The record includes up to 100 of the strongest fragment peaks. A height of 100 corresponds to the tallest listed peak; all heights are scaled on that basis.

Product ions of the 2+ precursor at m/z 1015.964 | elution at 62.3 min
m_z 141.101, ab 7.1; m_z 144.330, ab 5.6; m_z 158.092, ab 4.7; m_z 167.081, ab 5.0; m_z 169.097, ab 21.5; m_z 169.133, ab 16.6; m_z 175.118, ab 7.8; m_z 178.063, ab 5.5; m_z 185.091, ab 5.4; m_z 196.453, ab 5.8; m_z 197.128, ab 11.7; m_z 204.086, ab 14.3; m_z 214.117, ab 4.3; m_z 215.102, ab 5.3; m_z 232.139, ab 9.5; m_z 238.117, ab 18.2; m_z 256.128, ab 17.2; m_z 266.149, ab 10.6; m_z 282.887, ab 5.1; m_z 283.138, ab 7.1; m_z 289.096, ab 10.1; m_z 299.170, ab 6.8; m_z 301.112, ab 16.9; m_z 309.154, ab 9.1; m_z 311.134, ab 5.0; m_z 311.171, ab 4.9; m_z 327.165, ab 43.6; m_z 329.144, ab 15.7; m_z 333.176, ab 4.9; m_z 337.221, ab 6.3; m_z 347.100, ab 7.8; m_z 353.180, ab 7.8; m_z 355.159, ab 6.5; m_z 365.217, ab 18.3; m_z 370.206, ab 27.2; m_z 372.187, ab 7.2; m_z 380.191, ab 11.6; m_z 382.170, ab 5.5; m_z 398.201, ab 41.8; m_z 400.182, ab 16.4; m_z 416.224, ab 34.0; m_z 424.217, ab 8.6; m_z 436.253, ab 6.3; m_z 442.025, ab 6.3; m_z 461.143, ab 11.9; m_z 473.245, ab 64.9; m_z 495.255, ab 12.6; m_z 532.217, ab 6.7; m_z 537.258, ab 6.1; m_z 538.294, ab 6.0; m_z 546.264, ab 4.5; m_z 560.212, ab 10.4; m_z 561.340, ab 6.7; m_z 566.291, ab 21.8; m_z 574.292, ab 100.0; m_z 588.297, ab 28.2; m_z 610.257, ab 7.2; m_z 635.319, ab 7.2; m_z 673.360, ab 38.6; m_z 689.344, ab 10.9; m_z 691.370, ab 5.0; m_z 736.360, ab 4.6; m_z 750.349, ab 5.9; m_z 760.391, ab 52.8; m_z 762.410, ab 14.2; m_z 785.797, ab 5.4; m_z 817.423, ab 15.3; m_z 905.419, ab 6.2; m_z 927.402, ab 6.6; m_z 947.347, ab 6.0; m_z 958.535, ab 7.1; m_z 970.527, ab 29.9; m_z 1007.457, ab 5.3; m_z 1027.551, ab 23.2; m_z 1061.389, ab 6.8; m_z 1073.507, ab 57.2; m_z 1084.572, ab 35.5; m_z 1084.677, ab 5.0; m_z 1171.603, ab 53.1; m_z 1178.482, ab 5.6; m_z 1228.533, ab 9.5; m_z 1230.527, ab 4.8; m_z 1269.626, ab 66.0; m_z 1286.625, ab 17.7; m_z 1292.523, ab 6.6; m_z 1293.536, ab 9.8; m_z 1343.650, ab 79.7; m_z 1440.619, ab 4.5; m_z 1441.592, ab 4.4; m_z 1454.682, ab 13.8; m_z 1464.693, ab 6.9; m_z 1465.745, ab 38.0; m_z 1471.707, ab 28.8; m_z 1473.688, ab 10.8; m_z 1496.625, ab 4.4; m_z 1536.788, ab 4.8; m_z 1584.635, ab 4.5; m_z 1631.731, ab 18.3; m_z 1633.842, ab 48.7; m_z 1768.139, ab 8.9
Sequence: GGVDAC[+57.0215]QGDSGGPLSVTGPSGR (prob. 99%)
PTMs: carbamidomethylation on C6; Formula: C80H131N27O33S; Matched intensity: 50%; Backbone bonds with an ion: 17 of 21; Protein: ST14 transmembrane serine protease matriptase b (LOC115584951, A0A671U7J8); Location: 789-810; Precursor neutral mass: 2029.913 Da
Peaks accounted for: y1-17 = 158.092, int PS-18 = 167.081, y1 = 175.118, int PS = 185.091, b3 = 214.117, int VD = 215.102, y2 = 232.139, int TGP-18 = 238.117, int TGP = 256.128, int C[+57.0215]Q = 289.096, int QGD = 301.112, b4-18 = 311.134, b4 = 329.144, int DAC[+57.0215] = 347.100, a5 = 372.187, b5-18 = 382.170, b5 = 400.182, y4 = 416.224, int C[+57.0215]QGD = 461.143, y5 = 473.245, a6 = 532.217, b6 = 560.212, y6 = 574.292, y7 = 673.360, y16^2 = 736.360, y8 = 760.391, b10 = 947.347, y10 = 970.527, y11 = 1027.551, b12 = 1061.389, y12 = 1084.572, y13 = 1171.603, y14 = 1286.625, y15 = 1343.650, y16-17 = 1454.682, y16 = 1471.707, y17 = 1631.731

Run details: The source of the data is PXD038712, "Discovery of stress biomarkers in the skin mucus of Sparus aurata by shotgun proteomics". The sample was taken from Sparus aurata. Conditions of this sample: material: skin mucus; treatment: hypoxia. Cleaved with trypsin. Data acquired on Q Exactive.